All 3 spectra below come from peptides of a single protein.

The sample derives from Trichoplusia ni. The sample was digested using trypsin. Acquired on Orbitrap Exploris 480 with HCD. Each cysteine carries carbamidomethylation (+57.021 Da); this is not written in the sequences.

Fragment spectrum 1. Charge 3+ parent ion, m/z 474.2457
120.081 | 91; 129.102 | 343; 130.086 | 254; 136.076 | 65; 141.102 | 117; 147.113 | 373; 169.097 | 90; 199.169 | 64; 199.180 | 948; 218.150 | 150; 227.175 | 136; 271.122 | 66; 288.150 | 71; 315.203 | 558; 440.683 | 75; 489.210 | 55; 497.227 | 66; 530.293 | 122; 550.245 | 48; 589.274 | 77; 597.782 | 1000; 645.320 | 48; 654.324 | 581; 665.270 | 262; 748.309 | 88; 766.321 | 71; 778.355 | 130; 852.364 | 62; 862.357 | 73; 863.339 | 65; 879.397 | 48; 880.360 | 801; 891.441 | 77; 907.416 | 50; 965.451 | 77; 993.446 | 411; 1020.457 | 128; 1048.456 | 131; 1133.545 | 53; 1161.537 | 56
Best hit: LIMRFDDTNPAK (firm)
Labelled peaks: 147.113 = y1 +K | 218.150 = y2 +A | 315.203 = y3 +P | 530.293 = y5 +TN | 645.320 = y6 +D | 907.416 = y8 +FD | 597.782 = y10++ +MR | 654.324 = y11++ +I | 227.175 = b2 +LI | 891.441 = b7 | 129.102 = y1-H2O | 130.086 = y1-NH3 | 589.274 = y10-NH3++ | 199.180 = a2 | 141.102 = internal PA-CO | 169.097 = internal PA | 288.150 = internal MR | 550.245 = internal MRFD | 120.081 = Imm-F

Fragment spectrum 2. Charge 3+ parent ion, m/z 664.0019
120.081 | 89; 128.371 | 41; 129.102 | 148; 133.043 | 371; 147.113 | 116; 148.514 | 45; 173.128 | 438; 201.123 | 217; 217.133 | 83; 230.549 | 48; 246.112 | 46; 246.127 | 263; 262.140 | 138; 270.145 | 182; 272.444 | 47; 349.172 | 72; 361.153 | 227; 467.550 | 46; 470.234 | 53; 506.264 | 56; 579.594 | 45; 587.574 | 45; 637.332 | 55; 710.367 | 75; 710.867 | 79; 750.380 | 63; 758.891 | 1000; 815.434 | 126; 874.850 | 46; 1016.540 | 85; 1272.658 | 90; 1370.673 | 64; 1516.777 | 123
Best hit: SLCIPFQQPRELTASDK (good)
Labelled peaks: 147.113 = y1 +K | 262.140 = y2 +D | 349.172 = y3 +S | 1016.540 = y9 | 1272.658 = y11 +QQ | 710.367 = y12++ +F | 1516.777 = y13 +P | 758.891 = y13++ | 815.434 = y14++ +I | 201.123 = b2 +SL | 361.153 = b3 +C | 129.102 = y1-H2O | 750.380 = y13-NH3++ | 173.128 = a2 | 120.081 = Imm-F | 133.043 = Imm-C(cam) | 710.867 = y12++ isotope

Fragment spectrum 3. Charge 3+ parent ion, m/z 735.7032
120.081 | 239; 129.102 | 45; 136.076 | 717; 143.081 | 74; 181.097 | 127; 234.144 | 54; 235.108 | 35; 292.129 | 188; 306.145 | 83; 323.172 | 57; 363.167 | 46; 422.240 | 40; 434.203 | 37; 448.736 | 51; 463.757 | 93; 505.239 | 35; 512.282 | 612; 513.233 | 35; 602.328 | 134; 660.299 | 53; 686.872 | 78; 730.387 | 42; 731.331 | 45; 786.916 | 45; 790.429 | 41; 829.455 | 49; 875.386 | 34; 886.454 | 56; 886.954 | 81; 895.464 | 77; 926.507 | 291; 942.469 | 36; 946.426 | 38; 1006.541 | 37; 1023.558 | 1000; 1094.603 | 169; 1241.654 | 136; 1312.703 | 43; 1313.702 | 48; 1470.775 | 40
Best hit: AAYQAETGTAFAPPVQPRDSK (firm)
Labelled peaks: 234.144 = y2 +SK | 602.328 = y5 +PRD | 730.387 = y6 +Q | 829.455 = y7 +V | 926.507 = y8 +P | 463.757 = y8++ | 1023.558 = y9 +P | 512.282 = y9++ | 1094.603 = y10 +A | 1241.654 = y11 +F | 1312.703 = y12 +A | 1470.775 = y14 +GT | 886.454 = y17++ +AET | 143.081 = b2 +AA | 306.145 = b3 +Y | 434.203 = b4 +Q | 505.239 = b5 +A | 129.102 = y1-H2O | 1006.541 = y9-NH3 | 875.386 = b9-H2O | 946.426 = b10-H2O | 235.108 = internal AY | 292.129 = internal YQ | 363.167 = internal AYQ | 422.240 = internal PPVQ | 120.081 = Imm-F | 136.076 = Imm-Y | 886.954 = y17++ isotope | 1313.702 = y12 isotope

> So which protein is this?
Bifunctional glutamate/proline--tRNA ligase (LOC113498448, A0A7E5W0U1).